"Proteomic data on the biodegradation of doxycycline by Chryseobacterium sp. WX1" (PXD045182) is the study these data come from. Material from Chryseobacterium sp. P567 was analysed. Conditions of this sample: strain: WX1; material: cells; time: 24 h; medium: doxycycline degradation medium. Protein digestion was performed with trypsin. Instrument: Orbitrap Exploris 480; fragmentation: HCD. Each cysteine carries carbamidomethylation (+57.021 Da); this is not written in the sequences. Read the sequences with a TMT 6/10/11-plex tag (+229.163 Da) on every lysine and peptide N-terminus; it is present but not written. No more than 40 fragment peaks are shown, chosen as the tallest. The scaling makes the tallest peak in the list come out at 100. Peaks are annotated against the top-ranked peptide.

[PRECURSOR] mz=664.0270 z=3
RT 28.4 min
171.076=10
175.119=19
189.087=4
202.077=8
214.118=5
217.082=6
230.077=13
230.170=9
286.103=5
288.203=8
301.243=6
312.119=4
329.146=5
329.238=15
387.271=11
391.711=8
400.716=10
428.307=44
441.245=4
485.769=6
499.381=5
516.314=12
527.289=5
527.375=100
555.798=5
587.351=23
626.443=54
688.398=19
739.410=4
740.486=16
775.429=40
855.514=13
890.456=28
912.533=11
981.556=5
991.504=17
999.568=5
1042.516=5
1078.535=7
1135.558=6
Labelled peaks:
175.119	y1 +R
288.203	y2 +I
775.429	y7
890.456	y8 +D
991.504	y9 +T
1078.535	y10 +S
1135.558	y11 +G
329.238	b1 +V
428.307	b2 +V
527.375	b3 +V
626.443	b4 +V
740.486	b5 +N
855.514	b6 +D
912.533	b7 +G
999.568	b8 +S
981.556	b8-H2O
301.243	a1
499.381	a3
171.076	internal-ST-H2O
189.087	internal-ST
214.118	internal-VN
217.082	internal-TD
230.077	internal-ND
329.146	internal-VND
230.170	tag ion
Best match: VVVVNDGSTDGTSEIIR
How sure: 99%
PTMs: only the fixed ones
Elemental formula: C81[13C]4H145N22[15N]O31
Precursor error: +0.5 ppm
Intensity explained: 78%
Cleavages seen: 12 of 16
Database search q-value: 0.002
Protein: Glycosyltransferase (CRDW_37100, A0ABM8KBD0)
Order not fixed by the main ion series: G11-I15